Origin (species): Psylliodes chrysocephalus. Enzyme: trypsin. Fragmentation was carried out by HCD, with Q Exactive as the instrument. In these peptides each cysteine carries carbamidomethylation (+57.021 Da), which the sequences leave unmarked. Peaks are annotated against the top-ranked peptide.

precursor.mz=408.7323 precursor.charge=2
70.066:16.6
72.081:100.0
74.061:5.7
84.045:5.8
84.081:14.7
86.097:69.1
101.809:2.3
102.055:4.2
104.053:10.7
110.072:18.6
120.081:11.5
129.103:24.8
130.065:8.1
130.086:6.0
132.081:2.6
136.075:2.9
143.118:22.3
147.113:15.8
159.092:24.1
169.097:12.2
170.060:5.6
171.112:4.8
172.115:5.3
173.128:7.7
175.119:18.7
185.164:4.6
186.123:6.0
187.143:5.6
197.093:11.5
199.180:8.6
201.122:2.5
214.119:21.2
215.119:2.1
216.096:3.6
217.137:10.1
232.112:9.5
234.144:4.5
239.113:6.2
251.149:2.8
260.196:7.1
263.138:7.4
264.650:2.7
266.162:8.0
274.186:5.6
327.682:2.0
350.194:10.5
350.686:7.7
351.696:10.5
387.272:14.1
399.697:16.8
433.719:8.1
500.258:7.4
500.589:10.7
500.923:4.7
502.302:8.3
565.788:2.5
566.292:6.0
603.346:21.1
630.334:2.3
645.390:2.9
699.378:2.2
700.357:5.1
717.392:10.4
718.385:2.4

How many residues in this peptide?
It contains 7 residues.

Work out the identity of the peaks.
y1+	175.119
y2+	274.186
y3+	387.272
y4+	502.302
y5+	603.346
y6+	717.392
b2+	214.119
y6-H2O+	699.378
y6-NH3+	700.357
y6-H2O++	350.194
y6-NH3++	350.686
b2-NH3+	197.093
a2+	186.123
internal NT	216.096
immonium V	72.081
immonium T	74.061
immonium L/I	86.097
b2+ M+1	215.119

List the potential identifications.
#1 VNTDLVR 99%

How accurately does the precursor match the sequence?
The expected m/z is 408.7323, making the error -0.1 ppm.

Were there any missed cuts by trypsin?
Missed sites: 0.

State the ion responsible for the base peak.
m/z 72.081 is assigned as immonium V, that is, the immonium ion of valine.

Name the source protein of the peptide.
Integral membrane protein 2 (PSYICH_LOCUS13968, A0A9P0D4M8), residues 236 to 242.